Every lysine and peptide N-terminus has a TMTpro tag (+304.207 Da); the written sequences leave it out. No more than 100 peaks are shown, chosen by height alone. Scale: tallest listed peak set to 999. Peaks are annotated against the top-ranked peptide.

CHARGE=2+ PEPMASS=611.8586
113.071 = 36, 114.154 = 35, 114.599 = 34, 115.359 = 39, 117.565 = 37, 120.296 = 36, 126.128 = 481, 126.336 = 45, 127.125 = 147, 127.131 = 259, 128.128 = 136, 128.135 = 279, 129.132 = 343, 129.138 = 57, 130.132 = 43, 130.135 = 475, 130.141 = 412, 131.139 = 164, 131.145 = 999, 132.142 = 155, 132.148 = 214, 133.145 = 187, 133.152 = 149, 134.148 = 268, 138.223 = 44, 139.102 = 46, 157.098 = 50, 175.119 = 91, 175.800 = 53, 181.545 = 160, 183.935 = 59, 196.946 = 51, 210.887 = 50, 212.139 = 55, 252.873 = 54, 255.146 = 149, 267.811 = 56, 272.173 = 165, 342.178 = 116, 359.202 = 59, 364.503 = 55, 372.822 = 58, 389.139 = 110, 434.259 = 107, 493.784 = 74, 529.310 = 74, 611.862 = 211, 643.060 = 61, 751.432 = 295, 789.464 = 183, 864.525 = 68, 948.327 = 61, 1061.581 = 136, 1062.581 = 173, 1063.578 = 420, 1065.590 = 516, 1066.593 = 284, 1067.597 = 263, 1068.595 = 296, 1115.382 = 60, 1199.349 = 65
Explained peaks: 131.145 (tag reporter); 126.128 (tag reporter); 130.135 (tag reporter); 130.141 (tag reporter); 129.132 (tag reporter); 751.432 (b4); 128.135 (tag reporter); 134.148 (tag reporter); 127.131 (tag reporter); 132.148 (tag reporter); 611.862 (precursor++); 133.145 (tag reporter); 789.464 (y7); 272.173 (y2); 131.139 (tag reporter); 132.142 (tag reporter); 255.146 (y2-NH3); 133.152 (tag reporter); 127.125 (tag reporter); 128.128 (tag reporter); 342.178 (y3-NH3); 434.259 (b1); 175.119 (y1); 529.310 (y5); 864.525 (b5); 359.202 (y3); 129.138 (tag reporter); 130.132 (tag reporter)
Assignment: ELFGLSPR (confidence 99%)
PTMs: only the fixed ones; Molecular formula: C50[13C]7H92N12[15N]2O15; Theoretical neutral mass: 1221.7042 Da; Precursor error: -1.3 ppm; Explained intensity: 64%; Bond coverage: 6 of 7; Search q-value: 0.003; From protein: MKIAA1400 protein (Pcdh10, Q80TE2); Species: Mus musculus; Measured neutral mass: 1221.703 Da; Order not shown by the fragments: L2-F3

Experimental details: The origin of the sample is Mus musculus. The sample: strain: Ts65Dn x B6C3F1 offspring; material: cerebral cortex synaptic fraction; extract: Triton-insoluble synaptic fraction. Enzyme: trypsin. Instrument | Orbitrap Fusion.